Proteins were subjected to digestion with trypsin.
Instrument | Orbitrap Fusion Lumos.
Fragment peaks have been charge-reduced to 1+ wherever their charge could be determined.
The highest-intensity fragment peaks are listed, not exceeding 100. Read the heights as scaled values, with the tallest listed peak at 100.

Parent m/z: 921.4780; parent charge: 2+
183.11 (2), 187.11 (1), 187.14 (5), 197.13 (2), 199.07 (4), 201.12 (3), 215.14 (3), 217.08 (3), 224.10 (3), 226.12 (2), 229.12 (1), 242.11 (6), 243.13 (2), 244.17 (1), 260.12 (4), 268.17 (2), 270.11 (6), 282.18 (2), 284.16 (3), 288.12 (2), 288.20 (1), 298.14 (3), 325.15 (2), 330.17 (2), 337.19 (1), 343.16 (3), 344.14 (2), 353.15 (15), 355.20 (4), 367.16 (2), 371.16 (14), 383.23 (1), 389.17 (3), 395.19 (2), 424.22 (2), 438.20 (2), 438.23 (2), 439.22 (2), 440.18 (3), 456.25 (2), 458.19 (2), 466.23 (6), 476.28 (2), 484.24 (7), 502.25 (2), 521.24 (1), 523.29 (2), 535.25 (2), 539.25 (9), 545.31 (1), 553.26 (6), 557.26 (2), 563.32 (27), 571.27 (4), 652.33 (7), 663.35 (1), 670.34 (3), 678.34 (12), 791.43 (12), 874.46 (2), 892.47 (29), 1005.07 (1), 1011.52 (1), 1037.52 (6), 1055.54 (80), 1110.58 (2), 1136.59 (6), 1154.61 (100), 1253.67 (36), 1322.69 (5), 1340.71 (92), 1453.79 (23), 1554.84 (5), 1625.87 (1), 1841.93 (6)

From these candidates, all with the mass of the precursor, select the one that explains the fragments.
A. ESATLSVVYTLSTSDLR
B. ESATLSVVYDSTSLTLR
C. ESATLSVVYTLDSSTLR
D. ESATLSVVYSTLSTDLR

C, sequence ESATLSVVYTLDSSTLR.

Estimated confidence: very strong
Annotation: 288.20 = y2, 476.28 = y4, 563.32 = y5, 678.34 = y6, 791.43 = y7, 892.47 = y8, 1055.54 = y9, 1154.61 = y10, 1253.67 = y11, 1340.71 = y12, 1453.79 = y13, 1554.84 = y14, 1625.87 = y15, 217.08 = b2, 288.12 = b3, 389.17 = b4, 502.25 = b5, 545.31 = y5-H2O, 874.46 = y8-H2O, 1037.52 = y9-H2O, 1136.59 = y10-H2O, 1322.69 = y12-H2O, 199.07 = b2-H2O, 270.11 = b3-H2O, 371.16 = b4-H2O, 484.24 = b5-H2O, 571.27 = b6-H2O, 670.34 = b7-H2O, 260.12 = a3, 183.11 = int. LS-H2O, 187.11 = int. SV, 187.14 = int. TL-CO, 197.13 = int. TL-H2O, 201.12 = int. LS, 215.14 = int. TL, 229.12 = int. LD, 330.17 = int. TLD